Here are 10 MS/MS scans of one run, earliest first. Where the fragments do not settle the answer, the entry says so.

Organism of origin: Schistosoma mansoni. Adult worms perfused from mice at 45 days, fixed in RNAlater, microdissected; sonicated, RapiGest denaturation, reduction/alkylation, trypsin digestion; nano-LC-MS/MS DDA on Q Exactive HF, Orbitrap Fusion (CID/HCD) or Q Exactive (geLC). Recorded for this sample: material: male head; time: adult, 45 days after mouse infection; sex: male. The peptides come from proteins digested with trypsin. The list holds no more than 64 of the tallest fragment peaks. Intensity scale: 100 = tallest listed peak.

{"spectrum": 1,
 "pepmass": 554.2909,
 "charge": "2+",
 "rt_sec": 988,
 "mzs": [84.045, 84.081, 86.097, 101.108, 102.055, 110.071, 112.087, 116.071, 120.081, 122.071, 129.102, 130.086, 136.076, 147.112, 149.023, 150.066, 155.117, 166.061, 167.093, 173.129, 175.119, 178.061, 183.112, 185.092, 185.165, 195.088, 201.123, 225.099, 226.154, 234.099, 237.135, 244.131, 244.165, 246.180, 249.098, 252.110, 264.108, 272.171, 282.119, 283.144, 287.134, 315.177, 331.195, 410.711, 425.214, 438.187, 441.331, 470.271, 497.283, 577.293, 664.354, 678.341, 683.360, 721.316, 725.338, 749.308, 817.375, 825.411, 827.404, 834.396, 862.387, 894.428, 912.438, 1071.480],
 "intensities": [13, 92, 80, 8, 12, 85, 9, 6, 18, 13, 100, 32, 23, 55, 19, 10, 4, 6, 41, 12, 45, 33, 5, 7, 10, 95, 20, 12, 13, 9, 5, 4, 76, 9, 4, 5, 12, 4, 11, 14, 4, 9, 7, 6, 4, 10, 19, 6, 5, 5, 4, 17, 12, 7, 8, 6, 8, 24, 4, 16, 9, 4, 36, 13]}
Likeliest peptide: LSSHWNHVK
Match confidence: confident
Mods: none
Molecular formula: C50H74N16O13
Peak assignments:
* 84.08 = immonium K-NH3
* 86.10 = immonium L/I
* 101.11 = immonium K
* 110.07 = immonium H
* 129.10 = y1-H2O
* 130.09 = y1-NH3
* 147.11 = y1
* 173.13 = a2
* 183.11 = b2-H2O
* 201.12 = b2
* 246.18 = y2
* 410.71 = y6^2
* 425.21 = b4
* 438.19 = internal-HWN
* 497.28 = y4
* 683.36 = y5
* 725.34 = b6
* 834.40 = a7
* 862.39 = b7

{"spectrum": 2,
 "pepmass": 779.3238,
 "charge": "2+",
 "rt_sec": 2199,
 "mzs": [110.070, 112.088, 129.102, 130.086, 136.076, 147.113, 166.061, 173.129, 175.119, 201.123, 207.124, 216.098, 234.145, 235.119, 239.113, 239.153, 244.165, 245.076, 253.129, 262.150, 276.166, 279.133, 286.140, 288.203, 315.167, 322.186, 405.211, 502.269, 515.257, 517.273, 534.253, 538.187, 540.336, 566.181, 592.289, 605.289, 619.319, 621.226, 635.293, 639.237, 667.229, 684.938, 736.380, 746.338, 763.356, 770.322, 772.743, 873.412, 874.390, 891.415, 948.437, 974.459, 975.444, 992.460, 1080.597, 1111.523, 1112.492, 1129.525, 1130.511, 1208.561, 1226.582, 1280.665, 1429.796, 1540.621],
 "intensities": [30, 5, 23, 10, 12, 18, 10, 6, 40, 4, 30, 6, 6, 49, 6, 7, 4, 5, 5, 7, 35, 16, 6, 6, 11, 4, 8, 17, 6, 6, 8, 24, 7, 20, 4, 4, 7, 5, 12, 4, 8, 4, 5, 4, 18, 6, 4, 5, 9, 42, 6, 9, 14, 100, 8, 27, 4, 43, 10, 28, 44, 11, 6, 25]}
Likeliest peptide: C(pyrocam)GMPHTQQTEETR
Match confidence: likely
Peak assignments:
* 110.07 = immonium H
* 112.09 = immonium R-NH3
* 175.12 = y1
* 207.12 = internal-PH-CO
* 235.12 = internal-PH
* 239.11 = internal-HT
* 276.17 = y2
* 405.21 = y3
* 534.25 = y4
* 538.19 = a5
* 566.18 = b5
* 605.29 = y10-NH3^2
* 635.29 = y5
* 639.24 = a6
* 667.23 = b6
* 746.34 = y6-NH3
* 763.36 = y6
* 770.32 = parent-H2O^2
* 873.41 = y7-H2O
* 874.39 = y7-NH3
* 891.42 = y7
* 974.46 = y8-H2O
* 975.44 = y8-NH3
* 992.46 = y8
* 1111.52 = y9-H2O
* 1112.49 = y9-NH3
* 1129.53 = y9
* 1208.56 = y10-H2O
* 1226.58 = y10

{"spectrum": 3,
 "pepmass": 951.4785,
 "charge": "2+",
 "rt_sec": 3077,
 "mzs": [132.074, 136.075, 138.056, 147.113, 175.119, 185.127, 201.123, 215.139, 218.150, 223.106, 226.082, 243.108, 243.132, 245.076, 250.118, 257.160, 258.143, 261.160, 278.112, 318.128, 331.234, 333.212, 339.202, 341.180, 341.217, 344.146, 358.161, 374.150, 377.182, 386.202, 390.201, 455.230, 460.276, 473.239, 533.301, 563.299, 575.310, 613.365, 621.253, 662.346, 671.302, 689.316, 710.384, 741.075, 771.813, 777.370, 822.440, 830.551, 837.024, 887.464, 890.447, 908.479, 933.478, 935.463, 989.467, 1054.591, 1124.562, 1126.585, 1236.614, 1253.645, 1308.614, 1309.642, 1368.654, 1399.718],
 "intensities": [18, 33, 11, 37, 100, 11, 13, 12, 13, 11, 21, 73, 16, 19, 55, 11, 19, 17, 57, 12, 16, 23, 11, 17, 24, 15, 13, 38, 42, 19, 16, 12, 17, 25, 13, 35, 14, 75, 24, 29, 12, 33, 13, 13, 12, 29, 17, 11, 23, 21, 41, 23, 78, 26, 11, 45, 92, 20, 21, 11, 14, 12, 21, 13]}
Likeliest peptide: LASYVDQPHIDEETKR isolated at M+1
Match confidence: likely
Peak assignments:
* 136.08 = immonium Y
* 175.12 = y1
* 185.13 = b2
* 358.16 = internal-IDE
* 533.30 = y4
* 662.35 = y5
* 777.37 = b7
* 890.45 = y7
* 1124.56 = b10
* 1368.65 = b12

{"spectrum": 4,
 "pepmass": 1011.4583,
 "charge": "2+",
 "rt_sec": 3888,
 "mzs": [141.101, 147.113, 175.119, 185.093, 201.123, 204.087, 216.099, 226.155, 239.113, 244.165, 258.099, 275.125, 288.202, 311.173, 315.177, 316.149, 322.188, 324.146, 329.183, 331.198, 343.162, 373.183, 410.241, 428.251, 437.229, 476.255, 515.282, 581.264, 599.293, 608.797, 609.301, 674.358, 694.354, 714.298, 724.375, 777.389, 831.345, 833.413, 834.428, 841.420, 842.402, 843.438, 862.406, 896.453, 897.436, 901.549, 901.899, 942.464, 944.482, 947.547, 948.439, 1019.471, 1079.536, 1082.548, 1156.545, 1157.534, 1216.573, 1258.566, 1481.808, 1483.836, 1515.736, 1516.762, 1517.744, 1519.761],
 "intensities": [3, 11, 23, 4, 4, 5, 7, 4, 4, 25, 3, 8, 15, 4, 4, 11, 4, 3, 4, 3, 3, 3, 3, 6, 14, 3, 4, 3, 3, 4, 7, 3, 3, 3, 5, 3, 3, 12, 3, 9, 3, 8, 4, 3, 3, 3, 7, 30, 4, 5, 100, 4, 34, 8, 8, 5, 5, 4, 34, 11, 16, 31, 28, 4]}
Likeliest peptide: SDIANTYTHQNN(deam)FSPSPK
Match confidence: possible
Alternatives: SDIANTYTHQN(deam)NFSPSPK (unlikely); SDIANTYTHQ(deam)NNFSPSPK (unlikely)
Organism: Schistosoma mansoni
Peak assignments (top candidate):
* 147.11 = y1
* 226.16 = y2-H2O
* 244.17 = y2
* 316.15 = b3
* 331.20 = y3
* 410.24 = y4-H2O
* 428.25 = y4
* 515.28 = y5
* 1019.47 = y9
* 1156.55 = y10

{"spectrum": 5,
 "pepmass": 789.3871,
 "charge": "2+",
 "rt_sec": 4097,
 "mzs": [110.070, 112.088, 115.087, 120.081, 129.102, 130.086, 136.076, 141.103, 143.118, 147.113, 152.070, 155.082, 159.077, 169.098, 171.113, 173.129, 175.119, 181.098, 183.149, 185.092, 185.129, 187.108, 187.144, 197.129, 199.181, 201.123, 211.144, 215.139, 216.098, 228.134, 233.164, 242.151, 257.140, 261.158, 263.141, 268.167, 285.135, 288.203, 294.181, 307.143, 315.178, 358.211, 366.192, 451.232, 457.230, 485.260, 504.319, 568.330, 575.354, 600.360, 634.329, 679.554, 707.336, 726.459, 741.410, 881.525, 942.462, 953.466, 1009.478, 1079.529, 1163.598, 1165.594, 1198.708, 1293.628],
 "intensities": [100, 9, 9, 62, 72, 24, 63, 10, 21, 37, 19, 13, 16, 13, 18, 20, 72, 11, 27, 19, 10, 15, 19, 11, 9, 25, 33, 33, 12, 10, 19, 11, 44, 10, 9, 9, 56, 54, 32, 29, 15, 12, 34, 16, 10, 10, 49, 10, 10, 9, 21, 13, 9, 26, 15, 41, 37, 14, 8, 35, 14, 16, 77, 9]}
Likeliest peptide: HFVALSTN(deam)ATEVC(cam)K
Match confidence: possible
Peak assignments:
* 110.07 = immonium H
* 120.08 = immonium F
* 129.10 = y1-H2O
* 130.09 = y1-NH3
* 147.11 = y1
* 257.14 = a2
* 285.14 = b2
* 307.14 = y2
* 366.19 = b3-H2O
* 568.33 = b5
* 707.34 = y6
* 942.46 = b9
* 1293.63 = y12

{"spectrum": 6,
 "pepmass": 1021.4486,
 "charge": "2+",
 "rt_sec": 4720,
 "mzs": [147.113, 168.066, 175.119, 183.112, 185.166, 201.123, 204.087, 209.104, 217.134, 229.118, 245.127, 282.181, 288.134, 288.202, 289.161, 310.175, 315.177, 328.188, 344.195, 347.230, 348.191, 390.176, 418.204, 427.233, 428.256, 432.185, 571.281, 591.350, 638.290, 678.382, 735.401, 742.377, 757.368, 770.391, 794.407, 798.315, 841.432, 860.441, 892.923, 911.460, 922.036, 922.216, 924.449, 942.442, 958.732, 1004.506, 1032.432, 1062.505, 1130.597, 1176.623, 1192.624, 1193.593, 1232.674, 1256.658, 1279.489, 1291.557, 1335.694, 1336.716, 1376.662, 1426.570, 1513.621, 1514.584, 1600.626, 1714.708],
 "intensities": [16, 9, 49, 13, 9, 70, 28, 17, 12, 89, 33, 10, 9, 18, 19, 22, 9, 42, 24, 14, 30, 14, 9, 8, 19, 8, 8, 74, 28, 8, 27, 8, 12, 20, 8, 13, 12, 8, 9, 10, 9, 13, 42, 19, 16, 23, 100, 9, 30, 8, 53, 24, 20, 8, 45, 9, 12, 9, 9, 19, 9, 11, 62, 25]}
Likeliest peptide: EVVISSFSC(cam)PHC(cam)GYENR isolated at M+1
Match confidence: confident
Mods: carbamidomethylation on C9 and carbamidomethylation on C12
Molecular formula: C86H129N25O29S2
Organism: Schistosoma mansoni
Peak assignments:
* 175.12 = y1
* 201.12 = a2
* 229.12 = b2
* 289.16 = y2
* 310.18 = b3-H2O
* 328.19 = b3
* 418.20 = y3
* 638.29 = y5
* 798.32 = y6
* 1032.43 = y8
* 1279.49 = y10
* 1426.57 = y11
* 1600.63 = y13

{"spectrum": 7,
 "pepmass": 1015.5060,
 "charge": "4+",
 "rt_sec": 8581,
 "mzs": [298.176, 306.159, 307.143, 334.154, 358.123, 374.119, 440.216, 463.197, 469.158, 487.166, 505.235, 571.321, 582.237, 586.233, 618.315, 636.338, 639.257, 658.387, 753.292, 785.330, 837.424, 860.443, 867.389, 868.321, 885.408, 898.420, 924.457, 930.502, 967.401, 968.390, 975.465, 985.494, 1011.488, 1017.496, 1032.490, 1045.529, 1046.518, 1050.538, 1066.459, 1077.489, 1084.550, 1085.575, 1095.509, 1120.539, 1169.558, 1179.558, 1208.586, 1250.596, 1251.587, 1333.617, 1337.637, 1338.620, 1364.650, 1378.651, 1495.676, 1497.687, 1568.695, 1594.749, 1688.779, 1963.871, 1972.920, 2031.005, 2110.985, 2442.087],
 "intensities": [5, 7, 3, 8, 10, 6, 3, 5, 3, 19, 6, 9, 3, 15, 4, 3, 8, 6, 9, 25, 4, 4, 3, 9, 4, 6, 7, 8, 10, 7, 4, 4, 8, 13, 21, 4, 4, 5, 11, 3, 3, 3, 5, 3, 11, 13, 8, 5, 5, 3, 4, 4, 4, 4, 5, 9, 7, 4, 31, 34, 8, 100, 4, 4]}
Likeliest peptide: KYYPHLLQSSIQDVSGVTTSIQDQSGTLSSTTSSSVQK isolated at M+1
Match confidence: unlikely
Alternatives: KYYPHLLQ(deam)SSIQDVSGVTTSIQDQSGTLSSTTSSSVQK (unlikely)
Peak assignments (top candidate):
* 837.42 = y8
* 924.46 = y9
* 1011.49 = y10
* 1050.54 = b19-H2O^2
* 1208.59 = y12-NH3
* 1364.65 = y27^2
* 1594.75 = y16-H2O

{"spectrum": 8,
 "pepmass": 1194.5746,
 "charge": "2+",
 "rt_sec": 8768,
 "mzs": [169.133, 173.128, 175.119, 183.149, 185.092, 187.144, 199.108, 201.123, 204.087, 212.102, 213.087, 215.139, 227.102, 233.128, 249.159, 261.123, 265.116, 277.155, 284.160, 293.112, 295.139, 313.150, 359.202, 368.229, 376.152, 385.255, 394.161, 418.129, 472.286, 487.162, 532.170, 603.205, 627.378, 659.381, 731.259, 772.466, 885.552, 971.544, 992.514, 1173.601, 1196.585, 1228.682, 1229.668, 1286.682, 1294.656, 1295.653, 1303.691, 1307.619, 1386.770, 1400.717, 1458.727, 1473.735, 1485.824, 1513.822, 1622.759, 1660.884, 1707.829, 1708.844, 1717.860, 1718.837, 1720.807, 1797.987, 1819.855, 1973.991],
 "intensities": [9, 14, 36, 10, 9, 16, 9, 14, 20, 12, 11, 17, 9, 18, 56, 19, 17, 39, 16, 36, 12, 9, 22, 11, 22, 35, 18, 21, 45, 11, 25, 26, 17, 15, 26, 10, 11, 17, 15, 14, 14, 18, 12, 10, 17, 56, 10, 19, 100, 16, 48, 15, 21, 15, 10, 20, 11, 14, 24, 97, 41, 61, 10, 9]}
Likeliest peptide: YIYETPYYTTTYSN(deam)IEPIR
Match confidence: probable
Mods: deamidation on N14
Molecular formula: C112H158N22O36
Peak assignments:
* 175.12 = y1
* 249.16 = a2
* 277.16 = b2
* 368.23 = y3-NH3
* 376.15 = internal-YET-H2O
* 385.26 = y3
* 394.16 = internal-YET
* 627.38 = y5
* 992.51 = y8
* 1295.65 = y11
* 1458.73 = y12
* 1718.84 = y14
* 1819.86 = y15

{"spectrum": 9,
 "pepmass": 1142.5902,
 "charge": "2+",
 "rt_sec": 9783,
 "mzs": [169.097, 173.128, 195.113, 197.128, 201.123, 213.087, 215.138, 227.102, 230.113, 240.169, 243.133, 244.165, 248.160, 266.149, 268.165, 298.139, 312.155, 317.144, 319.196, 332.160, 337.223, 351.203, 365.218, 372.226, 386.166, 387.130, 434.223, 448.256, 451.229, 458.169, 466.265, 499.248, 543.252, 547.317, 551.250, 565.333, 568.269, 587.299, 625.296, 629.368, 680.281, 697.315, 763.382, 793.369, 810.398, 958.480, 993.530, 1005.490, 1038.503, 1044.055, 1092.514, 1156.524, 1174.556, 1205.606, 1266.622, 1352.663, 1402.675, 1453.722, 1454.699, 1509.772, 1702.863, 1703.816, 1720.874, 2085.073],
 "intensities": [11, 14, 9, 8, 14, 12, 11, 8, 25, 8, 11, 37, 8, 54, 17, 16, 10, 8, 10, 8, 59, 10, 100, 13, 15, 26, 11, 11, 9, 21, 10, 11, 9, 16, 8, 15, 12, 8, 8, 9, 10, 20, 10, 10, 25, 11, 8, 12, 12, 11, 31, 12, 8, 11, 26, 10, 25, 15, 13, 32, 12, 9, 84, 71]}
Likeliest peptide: TQSSIGSLPDVANAELIDLDPK isolated at M+1
Match confidence: possible
Peak assignments:
* 213.09 = b2-NH3
* 230.11 = b2
* 244.17 = y2
* 317.14 = b3
* 386.17 = b4-H2O
* 499.25 = b5-H2O
* 587.30 = y5
* 1509.77 = y14

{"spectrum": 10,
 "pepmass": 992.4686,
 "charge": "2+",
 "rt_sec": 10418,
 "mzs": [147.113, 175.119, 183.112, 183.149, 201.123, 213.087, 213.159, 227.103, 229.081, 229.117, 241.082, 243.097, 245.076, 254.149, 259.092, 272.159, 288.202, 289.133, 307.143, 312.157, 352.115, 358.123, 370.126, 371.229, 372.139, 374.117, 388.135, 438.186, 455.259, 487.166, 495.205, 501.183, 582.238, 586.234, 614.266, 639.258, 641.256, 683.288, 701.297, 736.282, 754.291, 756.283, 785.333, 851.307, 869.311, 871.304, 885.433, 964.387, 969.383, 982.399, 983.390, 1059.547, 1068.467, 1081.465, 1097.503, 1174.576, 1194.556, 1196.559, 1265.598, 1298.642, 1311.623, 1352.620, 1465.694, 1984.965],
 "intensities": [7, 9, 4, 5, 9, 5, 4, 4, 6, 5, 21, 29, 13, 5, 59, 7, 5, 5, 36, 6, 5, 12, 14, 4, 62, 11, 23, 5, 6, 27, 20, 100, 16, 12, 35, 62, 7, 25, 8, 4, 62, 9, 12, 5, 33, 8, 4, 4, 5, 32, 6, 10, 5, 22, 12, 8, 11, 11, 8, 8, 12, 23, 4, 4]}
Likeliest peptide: N(deam)LSDEIHDLTEQLGEGGR
Match confidence: possible
Peak assignments:
* 175.12 = y1
* 201.12 = a2
* 229.12 = b2
* 1059.55 = y10
* 1174.58 = y11
* 1311.62 = y12